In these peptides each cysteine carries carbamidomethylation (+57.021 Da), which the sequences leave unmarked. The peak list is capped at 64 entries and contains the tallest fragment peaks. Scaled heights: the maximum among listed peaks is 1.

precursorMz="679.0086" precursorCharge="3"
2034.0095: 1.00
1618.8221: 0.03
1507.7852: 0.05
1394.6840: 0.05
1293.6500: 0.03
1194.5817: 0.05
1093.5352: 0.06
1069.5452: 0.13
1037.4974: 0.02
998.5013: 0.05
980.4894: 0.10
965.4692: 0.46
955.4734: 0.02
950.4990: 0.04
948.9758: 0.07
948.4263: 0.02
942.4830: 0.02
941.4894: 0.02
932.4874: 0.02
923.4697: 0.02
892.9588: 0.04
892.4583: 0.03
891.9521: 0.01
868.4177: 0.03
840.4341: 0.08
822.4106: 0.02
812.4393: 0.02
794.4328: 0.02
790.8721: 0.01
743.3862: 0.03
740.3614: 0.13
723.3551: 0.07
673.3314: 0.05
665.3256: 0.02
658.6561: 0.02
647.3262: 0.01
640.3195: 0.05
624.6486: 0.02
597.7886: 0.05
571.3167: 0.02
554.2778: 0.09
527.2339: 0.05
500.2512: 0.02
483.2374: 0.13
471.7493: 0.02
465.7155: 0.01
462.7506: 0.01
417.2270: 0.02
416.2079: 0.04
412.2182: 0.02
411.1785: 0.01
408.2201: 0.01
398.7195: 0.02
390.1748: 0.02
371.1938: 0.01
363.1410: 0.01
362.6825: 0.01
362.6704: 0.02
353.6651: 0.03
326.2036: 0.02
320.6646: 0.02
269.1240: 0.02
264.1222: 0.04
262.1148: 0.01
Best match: HNFQLTVTGAPQWHNQR with an M+1 precursor
Confidence in the match: 0.90
Modifications: none
Formula: C90H132N30O25
Calculated monoisotopic mass: 2032.9980 Da
Explained intensity: 84%
Bond coverage: 13 of 16
Identified fragments: parent at 2034.0095 | y7 at 965.4692 | b10 at 1069.5452 | y7++ at 483.2374 | y5 at 740.3614 | b9-H2O at 980.4894 | y4 at 554.2778 | b7 at 840.4341 | b6-H2O at 723.3551 | y16++ at 948.9758 | y9 at 1093.5352 | b9 at 998.5013 | y13 at 1507.7852 | b5 at 640.3195 | y10++ at 597.7886 | b4 at 527.2339 | y10 at 1194.5817 | y12 at 1394.6840 | y15++ 2nd isotope at 892.9588 | b4++ at 264.1222 | y6 at 868.4177 | y11 at 1293.6500 | y15++ isotope at 892.4583 | y14-NH3 at 1618.8221 | b8-H2O at 923.4697 | y3 at 417.2270 | y7-NH3 at 948.4263 | b7-H2O at 822.4106 | b5++ at 320.6646 | b6-NH3++ at 362.6704 | b8 at 941.4894 | a7 at 812.4393 | int NFQ at 390.1748 | y15++ at 891.9521 | b6++ at 371.1938 | y11++ at 647.3262

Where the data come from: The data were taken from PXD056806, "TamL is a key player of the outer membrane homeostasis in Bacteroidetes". Organism: Flavobacterium johnsoniae. Conditions of this sample: medium: CYE medium. Digestion: trypsin. For these measurements the instrument was timsTOF Pro.